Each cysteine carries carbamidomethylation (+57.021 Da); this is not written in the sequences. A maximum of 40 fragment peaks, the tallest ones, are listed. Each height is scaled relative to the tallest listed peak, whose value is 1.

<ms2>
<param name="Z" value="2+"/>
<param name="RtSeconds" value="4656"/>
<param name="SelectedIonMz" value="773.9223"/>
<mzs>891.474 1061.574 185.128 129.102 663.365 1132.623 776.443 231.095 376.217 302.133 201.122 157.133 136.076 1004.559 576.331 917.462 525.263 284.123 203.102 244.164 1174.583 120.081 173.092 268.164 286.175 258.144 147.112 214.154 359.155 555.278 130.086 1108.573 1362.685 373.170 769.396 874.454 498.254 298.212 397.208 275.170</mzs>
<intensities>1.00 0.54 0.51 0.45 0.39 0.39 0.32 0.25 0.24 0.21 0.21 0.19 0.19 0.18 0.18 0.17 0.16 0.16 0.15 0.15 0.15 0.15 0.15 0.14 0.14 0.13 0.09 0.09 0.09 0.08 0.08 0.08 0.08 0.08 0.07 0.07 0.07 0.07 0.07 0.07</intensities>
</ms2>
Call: IATEAGIN[+0.9840]LSSLTQK
ID confidence: 0.99
Chemical formula: C66H115N17O25 | Explained intensity: 83% | Precursor neutral mass: 1545.830 Da
Fragment matches:
129.102	y1-H2O
130.086	y1-NH3
147.112	y1
157.133	a2
173.092	internal-AT
185.128	b2
201.122	internal-LS
203.102	internal-TE-CO
231.095	internal-TE
258.144	y2-NH3
268.164	b3-H2O
275.170	y2
284.123	internal-ATE-H2O
286.175	b3
302.133	internal-ATE
359.155	internal-TEAG
373.170	internal-ATEA
376.217	y3
397.208	b4-H2O
525.263	b6-H2O
576.331	y5
663.365	y6
776.443	y7
874.454	y8-NH3
891.474	y8
1004.559	y9
1061.574	y10
1132.623	y11

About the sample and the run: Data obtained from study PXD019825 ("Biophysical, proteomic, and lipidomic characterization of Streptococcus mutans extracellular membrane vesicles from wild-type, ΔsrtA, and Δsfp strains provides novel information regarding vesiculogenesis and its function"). Species sampled: Streptococcus mutans serotype C. Conditions of this sample: material: cytoplasmic membrane; medium: Terleckyj defined medium; genotype: srtA deletion. The proteins had been digested by trypsin. These spectra were measured on Q Exactive HF.